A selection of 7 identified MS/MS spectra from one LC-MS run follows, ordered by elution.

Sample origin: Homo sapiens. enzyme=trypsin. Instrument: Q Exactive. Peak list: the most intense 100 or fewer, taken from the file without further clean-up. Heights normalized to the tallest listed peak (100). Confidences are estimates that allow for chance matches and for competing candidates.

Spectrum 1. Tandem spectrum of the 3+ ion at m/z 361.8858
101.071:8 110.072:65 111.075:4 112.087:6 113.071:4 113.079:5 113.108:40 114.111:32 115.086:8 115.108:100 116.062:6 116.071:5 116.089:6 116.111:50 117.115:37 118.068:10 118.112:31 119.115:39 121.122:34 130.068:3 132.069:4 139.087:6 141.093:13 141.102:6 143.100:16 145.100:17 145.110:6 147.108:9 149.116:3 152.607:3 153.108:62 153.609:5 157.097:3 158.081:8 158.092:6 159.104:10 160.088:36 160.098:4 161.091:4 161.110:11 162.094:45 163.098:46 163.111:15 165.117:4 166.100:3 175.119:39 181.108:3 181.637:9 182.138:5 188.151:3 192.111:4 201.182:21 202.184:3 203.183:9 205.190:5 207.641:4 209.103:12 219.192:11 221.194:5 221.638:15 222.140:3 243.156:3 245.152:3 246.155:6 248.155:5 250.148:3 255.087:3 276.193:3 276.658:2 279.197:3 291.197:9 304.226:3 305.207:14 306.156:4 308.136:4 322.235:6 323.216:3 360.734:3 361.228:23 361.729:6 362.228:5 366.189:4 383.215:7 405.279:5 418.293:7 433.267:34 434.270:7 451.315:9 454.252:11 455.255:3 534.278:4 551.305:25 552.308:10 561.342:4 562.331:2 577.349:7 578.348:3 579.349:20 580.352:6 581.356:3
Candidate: [iTRAQ8plex]-QVPAHAR selected as M+1 (99%)
Calculated mass: 1081.6299 Da
Identified fragments: imm. Q (101.071); imm. H (110.072); imm. H iso1 (111.075); imm. R-NH3 (112.087); reporter (113.108); reporter (114.111); reporter (115.108); reporter (116.111); reporter (117.115); reporter (118.112); reporter (119.115); reporter (121.122); y1-NH3 (158.092); y1 (175.119); y3++ (192.111); y2 (246.155); int PAH (306.156); y3-NH3 (366.189); y3 (383.215); a1 (405.279); b1 (433.267); b1 iso1 (434.270); y4 (454.252); y4 iso1 (455.255); y5-NH3 (534.278); y5 (551.305); y5 iso1 (552.308)

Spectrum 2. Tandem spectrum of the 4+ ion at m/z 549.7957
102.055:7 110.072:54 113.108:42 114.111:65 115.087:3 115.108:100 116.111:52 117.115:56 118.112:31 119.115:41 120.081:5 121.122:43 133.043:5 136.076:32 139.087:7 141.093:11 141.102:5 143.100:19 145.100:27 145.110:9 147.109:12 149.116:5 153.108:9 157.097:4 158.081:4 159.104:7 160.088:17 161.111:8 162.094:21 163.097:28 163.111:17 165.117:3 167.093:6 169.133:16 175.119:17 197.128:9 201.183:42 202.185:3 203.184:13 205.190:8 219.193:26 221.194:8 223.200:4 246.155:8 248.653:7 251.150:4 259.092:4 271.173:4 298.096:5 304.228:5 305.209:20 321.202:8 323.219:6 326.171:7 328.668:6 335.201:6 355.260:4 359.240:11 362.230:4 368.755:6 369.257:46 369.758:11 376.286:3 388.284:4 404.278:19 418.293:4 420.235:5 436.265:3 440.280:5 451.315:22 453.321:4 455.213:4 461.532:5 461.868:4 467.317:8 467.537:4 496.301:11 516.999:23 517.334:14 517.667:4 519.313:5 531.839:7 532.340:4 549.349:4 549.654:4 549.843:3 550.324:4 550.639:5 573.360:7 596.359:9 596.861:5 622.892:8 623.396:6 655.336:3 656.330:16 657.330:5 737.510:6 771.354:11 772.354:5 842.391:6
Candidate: [iTRAQ8plex]-K[iTRAQ8plex]PVEEYAN[Deamidated]C[Carbamidomethyl]HLAR (99%)
Calculated mass: 2195.1618 Da
Error: -3.7 ppm
Identified fragments: imm. E (102.055); imm. H (110.072); reporter (113.108); reporter (114.111); reporter (115.108); reporter (116.111); reporter (117.115); reporter (118.112); reporter (119.115); reporter (121.122); imm. C(cam) (133.043); imm. Y (136.076); y1 (175.119); y2 (246.155); y4++ (248.653); intact tag (305.209); int PVE (326.171); y5++ (328.668); y3 (359.240); b1++ (369.257); b1++ iso1 (369.758); int PVEE (455.213); b3++ (467.317); y4 (496.301); b4++ (531.839); b4++ iso1 (532.340); b5++ (596.359); b5++ iso1 (596.861); y5 (656.330); y5 iso1 (657.330); b1 (737.510); y6 (771.354); y6 iso1 (772.354); y7 (842.391)

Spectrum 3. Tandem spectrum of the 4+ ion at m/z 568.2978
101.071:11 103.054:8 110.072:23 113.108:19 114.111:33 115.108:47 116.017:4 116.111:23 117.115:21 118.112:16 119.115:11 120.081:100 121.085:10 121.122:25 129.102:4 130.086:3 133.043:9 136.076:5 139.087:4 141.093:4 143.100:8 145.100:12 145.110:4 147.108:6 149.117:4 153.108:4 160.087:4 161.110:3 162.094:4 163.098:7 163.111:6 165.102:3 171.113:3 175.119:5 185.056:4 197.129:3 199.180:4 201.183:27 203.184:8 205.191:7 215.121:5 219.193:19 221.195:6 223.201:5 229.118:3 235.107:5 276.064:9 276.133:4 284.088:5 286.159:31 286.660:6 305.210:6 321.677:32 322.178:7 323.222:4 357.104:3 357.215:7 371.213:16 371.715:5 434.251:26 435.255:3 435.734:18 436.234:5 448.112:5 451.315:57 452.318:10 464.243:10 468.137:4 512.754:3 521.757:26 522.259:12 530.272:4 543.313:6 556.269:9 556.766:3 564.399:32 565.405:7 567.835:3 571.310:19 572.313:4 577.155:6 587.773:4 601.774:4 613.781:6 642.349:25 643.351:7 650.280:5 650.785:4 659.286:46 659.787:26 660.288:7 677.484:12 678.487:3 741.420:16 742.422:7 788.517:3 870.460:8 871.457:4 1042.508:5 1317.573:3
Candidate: [iTRAQ8plex]-EHAVEGDC[Carbamidomethyl]DFQLLK[iTRAQ8plex] selected as M+1 (98%)
Calculated mass: 2268.1670 Da
Identified fragments: imm. Q (101.071); imm. H (110.072); reporter (113.108); reporter (114.111); reporter (115.108); reporter (116.111); reporter (117.115); reporter (118.112); reporter (119.115); reporter (121.122); imm. C(cam) (133.043); int AV (171.113); int VE (229.118); int DC[Carbamidomethyl] (276.064); int FQ (276.133); b2++ (286.159); b2++ iso1 (286.660); intact tag (305.210); b3++ (321.677); b3++ iso1 (322.178); b4++ (371.213); b4++ iso1 (371.715); b1 (434.251); b1 iso1 (435.255); b5++ (435.734); b5++ iso1 (436.234); int GDC[Carbamidomethyl]D (448.112); y1 (451.315); y1 iso1 (452.318); b6++ (464.243); b7-H2O++ (512.754); b7++ (521.757); b7++ iso1 (522.259); a2 (543.313); y2 (564.399); y2 iso1 (565.405); b2 (571.310); b2 iso1 (572.313); b8++ (601.774); b3 (642.349); b3 iso1 (643.351); b9-H2O++ (650.280); b9-H2O++ iso1 (650.785); b9++ (659.286); b9++ iso1 (659.787); b9++ iso2 (660.288); y3 (677.484); y3 iso1 (678.487); b4 (741.420); b4 iso1 (742.422); y4-NH3 (788.517); b5 (870.460); b5 iso1 (871.457); b7 (1042.508); b9 (1317.573)

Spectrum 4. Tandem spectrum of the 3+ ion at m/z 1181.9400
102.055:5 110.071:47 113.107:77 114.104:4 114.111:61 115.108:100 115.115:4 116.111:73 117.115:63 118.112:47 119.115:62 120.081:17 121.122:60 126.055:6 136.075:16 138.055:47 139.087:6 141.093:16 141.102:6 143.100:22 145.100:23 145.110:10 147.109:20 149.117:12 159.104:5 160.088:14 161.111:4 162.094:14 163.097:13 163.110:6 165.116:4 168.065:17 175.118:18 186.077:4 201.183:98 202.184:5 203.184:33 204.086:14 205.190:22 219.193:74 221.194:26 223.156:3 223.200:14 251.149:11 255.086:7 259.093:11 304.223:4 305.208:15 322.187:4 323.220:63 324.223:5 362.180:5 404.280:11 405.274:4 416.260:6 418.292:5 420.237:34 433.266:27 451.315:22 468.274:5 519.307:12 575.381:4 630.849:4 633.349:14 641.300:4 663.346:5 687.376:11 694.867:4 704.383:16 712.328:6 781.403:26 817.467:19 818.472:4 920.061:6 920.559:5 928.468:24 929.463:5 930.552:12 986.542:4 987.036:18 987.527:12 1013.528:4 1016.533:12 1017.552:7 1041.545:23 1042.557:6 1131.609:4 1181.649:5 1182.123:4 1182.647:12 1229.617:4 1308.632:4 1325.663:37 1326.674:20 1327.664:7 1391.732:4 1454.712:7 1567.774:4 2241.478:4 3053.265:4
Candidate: [iTRAQ8plex]-QAEAILSNQEYTLAHLEPPDSLEAAEAGIR selected as M+3 (90%)
Calculated mass: 3539.8051 Da
Identified fragments: imm. E (102.055); imm. H (110.071); reporter (113.107); reporter (114.104); reporter (114.111); reporter (115.108); reporter (115.115); reporter (116.111); reporter (117.115); reporter (118.112); reporter (119.115); reporter (121.122); imm. Y (136.075); y1 (175.118); int LAH (322.187); a1 (405.274); y4 (416.260); b1 (433.266); b3 (633.349); y13++ (663.346); y7 (687.376); b4 (704.383); b5 (817.467); b5 iso1 (818.472); b6 (930.552); y10 (1016.533); y13-NH3 (1308.632); y13 (1325.663); y13 iso1 (1326.674); y14 (1454.712); y15 (1567.774)

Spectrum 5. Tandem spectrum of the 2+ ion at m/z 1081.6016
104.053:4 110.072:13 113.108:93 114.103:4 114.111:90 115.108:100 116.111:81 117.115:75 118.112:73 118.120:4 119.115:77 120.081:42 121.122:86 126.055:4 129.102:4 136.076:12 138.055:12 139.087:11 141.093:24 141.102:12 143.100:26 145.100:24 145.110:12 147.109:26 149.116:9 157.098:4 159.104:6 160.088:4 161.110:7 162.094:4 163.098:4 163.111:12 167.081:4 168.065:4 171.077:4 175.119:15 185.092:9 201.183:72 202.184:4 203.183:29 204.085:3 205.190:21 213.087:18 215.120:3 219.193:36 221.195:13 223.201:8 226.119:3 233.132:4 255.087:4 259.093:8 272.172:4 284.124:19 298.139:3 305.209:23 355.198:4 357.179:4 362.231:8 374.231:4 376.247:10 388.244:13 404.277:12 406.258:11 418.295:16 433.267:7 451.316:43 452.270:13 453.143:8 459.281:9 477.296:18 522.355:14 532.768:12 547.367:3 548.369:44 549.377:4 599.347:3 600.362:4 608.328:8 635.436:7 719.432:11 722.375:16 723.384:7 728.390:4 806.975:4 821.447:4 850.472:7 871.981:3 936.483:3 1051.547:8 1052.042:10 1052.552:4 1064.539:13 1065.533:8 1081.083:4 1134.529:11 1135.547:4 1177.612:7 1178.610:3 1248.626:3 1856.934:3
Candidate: [iTRAQ8plex]-TAMNVNEIFMAIAK[iTRAQ8plex] selected as M+1 (99%)
Calculated mass: 2160.1896 Da
Identified fragments: imm. M (104.053); reporter (113.108); reporter (114.103); reporter (114.111); reporter (115.108); reporter (116.111); reporter (117.115); reporter (118.112); reporter (118.120); reporter (119.115); reporter (121.122); intact tag (305.209); b1 (406.258); y1 (451.316); b2-H2O (459.281); b2 (477.296); y2 (522.355); b3 (608.328); y3 (635.436); b4 (722.375); b4 iso1 (723.384); b5 (821.447); b7 (1064.539); b7 iso1 (1065.533); b8 (1177.612); b8 iso1 (1178.610)

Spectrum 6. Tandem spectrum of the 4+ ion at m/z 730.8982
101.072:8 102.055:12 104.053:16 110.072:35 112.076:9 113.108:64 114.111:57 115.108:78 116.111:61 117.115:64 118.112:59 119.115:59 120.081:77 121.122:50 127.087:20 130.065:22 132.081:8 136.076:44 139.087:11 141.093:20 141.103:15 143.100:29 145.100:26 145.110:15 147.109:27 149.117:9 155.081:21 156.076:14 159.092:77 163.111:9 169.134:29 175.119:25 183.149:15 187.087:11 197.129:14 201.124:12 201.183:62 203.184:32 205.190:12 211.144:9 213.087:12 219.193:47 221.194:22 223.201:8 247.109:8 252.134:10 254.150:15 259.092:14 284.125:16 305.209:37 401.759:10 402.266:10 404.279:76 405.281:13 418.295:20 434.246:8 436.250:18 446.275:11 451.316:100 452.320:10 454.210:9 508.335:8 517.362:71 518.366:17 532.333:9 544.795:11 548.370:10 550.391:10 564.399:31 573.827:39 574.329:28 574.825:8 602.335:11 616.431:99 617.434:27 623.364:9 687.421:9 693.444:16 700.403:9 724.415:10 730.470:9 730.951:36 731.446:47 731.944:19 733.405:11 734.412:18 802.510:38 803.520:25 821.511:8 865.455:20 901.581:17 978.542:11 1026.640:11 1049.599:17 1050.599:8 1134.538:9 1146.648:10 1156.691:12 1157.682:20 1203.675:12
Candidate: [iTRAQ8plex]-VLVWVTDGGSSDPVGPPMQELK[iTRAQ8plex] selected as M+1 (99%)
Calculated mass: 2918.5673 Da
Identified fragments: imm. Q (101.072); imm. E (102.055); imm. M (104.053); reporter (113.108); reporter (114.111); reporter (115.108); reporter (116.111); reporter (117.115); reporter (118.112); reporter (119.115); reporter (121.122); imm. W (159.092); int GPP (252.134); int PVG (254.150); b1 (404.279); b1 iso1 (405.281); y1 (451.316); y1 iso1 (452.320); int PPMQ (454.210); b2 (517.362); b2 iso1 (518.366); y2 (564.399); y7++ (573.827); y7++ iso1 (574.329); y7++ iso2 (574.825); y8++ (602.335); b3 (616.431); b3 iso1 (617.434); y3 (693.444); y10++ (700.403); b4 (802.510); b4 iso1 (803.520); y4 (821.511); b5 (901.581); y6 (1049.599); y6 iso1 (1050.599); y7 (1146.648); y8 (1203.675)

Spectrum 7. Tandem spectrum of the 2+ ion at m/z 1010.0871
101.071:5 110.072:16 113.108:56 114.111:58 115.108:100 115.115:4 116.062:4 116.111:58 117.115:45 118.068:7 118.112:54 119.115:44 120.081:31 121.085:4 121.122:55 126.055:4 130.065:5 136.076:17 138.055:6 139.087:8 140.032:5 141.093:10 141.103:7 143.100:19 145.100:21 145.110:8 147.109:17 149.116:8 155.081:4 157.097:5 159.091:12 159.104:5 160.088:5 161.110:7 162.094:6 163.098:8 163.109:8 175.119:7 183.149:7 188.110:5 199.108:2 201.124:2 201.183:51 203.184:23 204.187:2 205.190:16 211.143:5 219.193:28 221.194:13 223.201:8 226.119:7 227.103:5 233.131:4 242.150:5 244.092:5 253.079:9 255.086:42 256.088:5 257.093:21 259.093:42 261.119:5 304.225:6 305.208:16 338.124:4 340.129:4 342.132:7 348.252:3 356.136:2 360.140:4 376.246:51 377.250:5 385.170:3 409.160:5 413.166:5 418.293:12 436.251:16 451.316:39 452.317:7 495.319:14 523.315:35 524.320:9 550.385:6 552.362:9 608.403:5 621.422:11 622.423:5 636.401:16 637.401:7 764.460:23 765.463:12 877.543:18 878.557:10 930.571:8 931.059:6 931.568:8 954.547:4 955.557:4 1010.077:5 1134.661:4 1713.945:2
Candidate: [iTRAQ8plex]-AFIQLWAFDAVK[iTRAQ8plex] selected as M+2 (99%)
Calculated mass: 2016.1658 Da
Identified fragments: imm. Q (101.071); reporter (113.108); reporter (114.111); reporter (115.108); reporter (115.115); reporter (116.111); reporter (117.115); reporter (118.112); reporter (119.115); reporter (121.122); imm. W (159.091); a1 (348.252); b1 (376.246); b1 iso1 (377.250); y1 (451.316); y1 iso1 (452.317); a2 (495.319); b2 (523.315); b2 iso1 (524.320); y2 (550.385); a3 (608.403); y3 (621.422); y3 iso1 (622.423); b3 (636.401); b3 iso1 (637.401); b4 (764.460); b4 iso1 (765.463); b5 (877.543); y6 (954.547); y6 iso1 (955.557); b7 (1134.661)